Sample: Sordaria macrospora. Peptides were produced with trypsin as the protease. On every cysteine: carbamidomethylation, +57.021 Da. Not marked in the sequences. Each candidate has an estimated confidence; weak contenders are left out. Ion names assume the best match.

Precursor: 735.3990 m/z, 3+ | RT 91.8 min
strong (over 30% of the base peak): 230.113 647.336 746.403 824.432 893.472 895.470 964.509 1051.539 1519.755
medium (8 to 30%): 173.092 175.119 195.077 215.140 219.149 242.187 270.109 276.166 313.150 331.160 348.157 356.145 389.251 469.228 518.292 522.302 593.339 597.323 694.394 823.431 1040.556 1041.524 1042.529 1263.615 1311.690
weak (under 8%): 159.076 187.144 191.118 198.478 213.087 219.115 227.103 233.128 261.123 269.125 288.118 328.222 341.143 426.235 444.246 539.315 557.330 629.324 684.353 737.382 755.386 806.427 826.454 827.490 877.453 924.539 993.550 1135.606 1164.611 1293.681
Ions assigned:
m/z 893.472: y7
m/z 746.403: y6
m/z 647.336: y5
m/z 1519.755: y13
m/z 1051.539: y9
m/z 230.113: b2
m/z 824.432: y14++
m/z 964.509: y8
m/z 518.292: y4
m/z 175.119: y1
m/z 215.140: internal-TL
m/z 331.160: b3
m/z 356.145: internal-PEE
m/z 389.251: y3
m/z 276.166: y2
m/z 313.150: b3-H2O
m/z 242.187: internal-LK
m/z 469.228: internal-PEEL
m/z 1040.556: b9
m/z 227.103: internal-PE
m/z 557.330: b5
m/z 629.324: y5-H2O
m/z 444.246: b4
m/z 213.087: b2-NH3
m/z 426.235: b4-H2O
m/z 539.315: b5-H2O
m/z 191.118: internal-AF-CO
m/z 219.115: internal-AF
m/z 328.222: internal-TLL
m/z 159.076: internal-SA
m/z 187.144: internal-TL-CO
Suggested sequence: TQTLLKPEELSAFVEELTR, probability 99%
Calculated mass: 2203.1736 Da; Precursor mass error: +0.7 ppm; Explained intensity: 69%; Bond coverage: 15 of 18; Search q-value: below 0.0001; Protein: Translin (SMACR_07408, A0A8S8ZIA9); Protein positions: 211-229; Species: Sordaria macrospora
Probable co-eluting peptide: ADTASPYSFGYFAETASFLR (3+), giving b3 288.118, y4 522.302, y5 593.339, y7 823.431